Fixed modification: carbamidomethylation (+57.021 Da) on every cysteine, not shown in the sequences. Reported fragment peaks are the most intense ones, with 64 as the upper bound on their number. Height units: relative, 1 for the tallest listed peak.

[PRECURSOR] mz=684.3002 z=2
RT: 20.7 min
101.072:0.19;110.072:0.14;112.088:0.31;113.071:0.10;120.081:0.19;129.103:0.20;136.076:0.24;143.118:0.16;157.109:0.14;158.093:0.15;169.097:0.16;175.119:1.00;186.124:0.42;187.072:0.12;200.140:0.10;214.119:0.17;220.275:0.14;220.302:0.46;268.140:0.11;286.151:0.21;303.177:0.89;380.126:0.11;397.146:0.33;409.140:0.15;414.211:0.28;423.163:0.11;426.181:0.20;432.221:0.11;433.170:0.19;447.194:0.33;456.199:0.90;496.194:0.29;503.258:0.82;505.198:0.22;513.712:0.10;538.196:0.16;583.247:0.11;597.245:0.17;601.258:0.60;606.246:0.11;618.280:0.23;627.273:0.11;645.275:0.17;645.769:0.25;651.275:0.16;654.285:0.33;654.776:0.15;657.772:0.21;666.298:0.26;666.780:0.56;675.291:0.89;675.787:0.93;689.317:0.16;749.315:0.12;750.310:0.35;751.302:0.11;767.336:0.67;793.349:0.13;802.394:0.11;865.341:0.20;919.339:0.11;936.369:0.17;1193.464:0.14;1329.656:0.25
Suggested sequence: NVQDAIADAEQR and a potassium ion in place of a proton (+37.956 Da), position not fixed by the fragments
Confidence: 90%
Close rivals: n/a
Observed mass: 1366.586 Da
Annotated peaks:
- 175.119: y1
- 675.787: precursor-NH3++
- 303.177: y2
- 675.291: precursor-H2O++
- 503.258: y4
- 601.258: y5-NH3
- 186.124: a2
- 750.310: b7
- 112.088: Imm-R-NH3
- 414.211: y3-H2O
- 618.280: y5
- 505.198: y9-NH3++
- 286.151: y2-NH3
- 865.341: b8
- 101.072: Imm-Q
- 936.369: b9
- 214.119: b2
- 689.317: y6
- 158.093: y1-NH3
- 157.109: y1-H2O
- 1193.464: b11
- 187.072: int(AD)
- 627.273: y11++
- 432.221: y3
- 802.394: y7
- 919.339: b9-NH3
- 513.712: y9++

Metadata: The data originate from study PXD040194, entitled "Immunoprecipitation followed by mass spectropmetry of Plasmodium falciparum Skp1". Sample source (organism): Plasmodium falciparum 3D7. Digestion was done with trypsin. The instrument in this experiment was Q Exactive HF; ions were fragmented by HCD.